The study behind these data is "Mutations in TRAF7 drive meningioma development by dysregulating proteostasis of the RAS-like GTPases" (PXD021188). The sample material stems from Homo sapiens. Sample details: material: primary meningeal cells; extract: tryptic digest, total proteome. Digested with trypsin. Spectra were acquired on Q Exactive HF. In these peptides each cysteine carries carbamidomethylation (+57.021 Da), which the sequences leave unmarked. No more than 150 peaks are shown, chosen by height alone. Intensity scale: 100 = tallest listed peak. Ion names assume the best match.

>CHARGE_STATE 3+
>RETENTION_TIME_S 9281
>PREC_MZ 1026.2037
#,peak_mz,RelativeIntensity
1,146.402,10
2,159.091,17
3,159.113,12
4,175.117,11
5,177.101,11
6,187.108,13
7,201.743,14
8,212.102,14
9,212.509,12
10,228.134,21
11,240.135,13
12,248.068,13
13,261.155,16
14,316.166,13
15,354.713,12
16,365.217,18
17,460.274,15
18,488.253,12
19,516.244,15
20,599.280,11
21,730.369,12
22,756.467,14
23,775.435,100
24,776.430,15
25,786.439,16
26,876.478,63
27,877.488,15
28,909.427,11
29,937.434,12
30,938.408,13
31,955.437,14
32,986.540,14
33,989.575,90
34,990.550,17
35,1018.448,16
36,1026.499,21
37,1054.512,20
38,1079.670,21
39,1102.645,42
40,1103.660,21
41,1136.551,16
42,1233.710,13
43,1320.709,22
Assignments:
| m/z | ion |
|---|---|
| 460.274 | y(4) |
| 775.435 | y(7) +PAF |
| 876.478 | y(8) +T |
| 989.575 | y(9) +I |
| 1102.645 | y(10) +I |
| 1233.710 | y(11) +M |
| 1320.709 | y(12) +S |
| 228.134 | b(2) +VQ |
| 599.280 | b(6) |
| 955.437 | b(9) +QDL |
| 1054.512 | b(10) +V |
| 937.434 | b(9)-H2O |
| 938.408 | b(9)-NH3 |
| 248.068 | int(SC) |
| 316.166 | int(PAF) |
| 516.244 | int(PAFAE) |
| 877.488 | y(8) iso1 |
Proposed sequence: VQNGAEQDLVQTLSCLSMIITPAFAELK 90%
Modifications: only the fixed ones
Calculated monoisotopic mass: 3075.5621 Da
Matched intensity: 57%
Cleavages seen: 11 of 27
Protein's organism: Homo sapiens
Residues the ladder does not order: V1-Q2, N3-E6, Q7-L9, Q11-L16, P22-F24, A25-K28